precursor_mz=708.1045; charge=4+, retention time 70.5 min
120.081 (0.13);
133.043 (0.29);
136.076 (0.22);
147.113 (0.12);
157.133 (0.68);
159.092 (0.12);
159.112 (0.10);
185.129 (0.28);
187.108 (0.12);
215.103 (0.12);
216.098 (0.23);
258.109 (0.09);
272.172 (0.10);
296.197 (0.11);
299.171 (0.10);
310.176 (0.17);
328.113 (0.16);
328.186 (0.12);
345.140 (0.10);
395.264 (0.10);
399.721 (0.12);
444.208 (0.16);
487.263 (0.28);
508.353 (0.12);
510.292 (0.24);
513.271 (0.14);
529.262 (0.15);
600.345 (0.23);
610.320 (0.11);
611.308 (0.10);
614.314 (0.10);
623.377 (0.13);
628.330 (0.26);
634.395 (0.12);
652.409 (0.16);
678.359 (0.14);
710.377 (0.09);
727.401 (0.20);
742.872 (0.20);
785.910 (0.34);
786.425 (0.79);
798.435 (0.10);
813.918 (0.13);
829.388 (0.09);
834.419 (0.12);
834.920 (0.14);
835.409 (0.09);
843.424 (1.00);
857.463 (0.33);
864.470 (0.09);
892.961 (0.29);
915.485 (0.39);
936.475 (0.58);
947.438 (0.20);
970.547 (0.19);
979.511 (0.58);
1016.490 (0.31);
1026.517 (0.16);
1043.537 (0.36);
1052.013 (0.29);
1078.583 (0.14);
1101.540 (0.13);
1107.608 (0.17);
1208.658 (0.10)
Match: AINTEVVAC[Carbamidomethyl]SVDSQFTHLAWINTPR (0.99)
Formula: C124H193N35O39S
Calculated monoisotopic mass: 2828.3916 Da
Intensity explained: 67%
Backbone bonds with an ion: 19 of 24
Neutral mass: 2828.389 Da
Residues the ladder does not order: A1-I2, T4-E5, S13-Q14, N22-T23, P24-R25
Peak identities:
  120.081 Imm-F
  133.043 Imm-C(cam)
  157.133 a2
  159.092 Imm-W
  159.112 internal SV-28
  185.129 b2
  187.108 internal SV
  215.103 internal VD
  216.098 internal NT
  272.172 y2
  299.171 b3
  328.186 internal EVV
  345.140 internal NTE
  444.208 internal NTEV
  487.263 y4
  529.262 b5
  600.345 y5
  610.320 b6-18
  611.308 b6-17
  628.330 b6
  678.359 y11^2
  710.377 b7-17
  727.401 b7
  785.910 y13^2
  786.425 y6
  798.435 b8
  834.419 y14-18^2
  834.920 y14-18^2 M+1
  843.424 y14^2
  857.463 y7
  892.961 y15^2
  936.475 y16^2
  970.547 y8
  1016.490 y17^2
  1052.013 y18^2
  1101.540 y19^2
  1107.608 y9
  1208.658 y10
Probable second peptide in the scan: VPVVLGSPDDVQEYISIYK (3+), giving y1 147.113, b3 296.197, y2 310.176, b4 395.264, b5 508.353, y4 510.292, y5 623.377, y7 915.485, b10 979.511, y8 1043.537, b11 1078.583

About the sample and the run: Organism: Scophthalmus maximus. The sample: material: liver lipid droplets; time: 48 hours post-injection; treatment: PBS injection (control). The proteins underwent trypsin digestion. Peptides were fragmented with HCD and the spectra were recorded on Q Exactive HF.